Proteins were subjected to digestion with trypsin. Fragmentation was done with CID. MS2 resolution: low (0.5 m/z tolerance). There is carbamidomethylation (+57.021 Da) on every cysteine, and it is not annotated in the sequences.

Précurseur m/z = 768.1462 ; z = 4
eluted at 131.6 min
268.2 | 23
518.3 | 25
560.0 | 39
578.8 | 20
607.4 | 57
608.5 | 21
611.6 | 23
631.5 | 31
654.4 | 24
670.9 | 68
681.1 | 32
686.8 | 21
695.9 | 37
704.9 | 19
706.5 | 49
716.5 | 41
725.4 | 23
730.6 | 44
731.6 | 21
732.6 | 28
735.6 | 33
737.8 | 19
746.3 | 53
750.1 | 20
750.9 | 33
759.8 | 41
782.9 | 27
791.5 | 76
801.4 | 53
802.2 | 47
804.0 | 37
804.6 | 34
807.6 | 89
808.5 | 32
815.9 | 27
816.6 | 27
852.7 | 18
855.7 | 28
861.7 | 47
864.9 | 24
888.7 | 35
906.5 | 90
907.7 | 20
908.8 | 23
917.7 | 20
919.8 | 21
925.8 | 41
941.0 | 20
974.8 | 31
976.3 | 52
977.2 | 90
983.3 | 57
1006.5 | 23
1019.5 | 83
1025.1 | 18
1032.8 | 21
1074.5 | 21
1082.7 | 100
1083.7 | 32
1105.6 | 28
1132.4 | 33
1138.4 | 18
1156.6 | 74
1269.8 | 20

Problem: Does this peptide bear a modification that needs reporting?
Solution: No.

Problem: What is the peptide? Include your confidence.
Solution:
* KYLQEICAVDQDFVKNPDVTVEAFLK - high, 99%

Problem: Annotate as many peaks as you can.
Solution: y10++ 560.0, y5+ 607.4, y5+ iso1 608.5, y12++ 681.1, y6+ 706.5, y13++ 730.6, b12++ 732.6, y14++ 804.0, y7+ 807.6, y7+ iso1 808.5, y15-H2O++ 852.7, b14++ 855.7, y15++ 861.7, b22+++ 864.9, y8+ 906.5, b15++ 919.8, y16++ 925.8, y17++ 983.3, b8+ 1006.5, b17++ 1025.1, y18++ 1032.8, b18++ 1082.7, b9+ 1105.6, b19++ 1132.4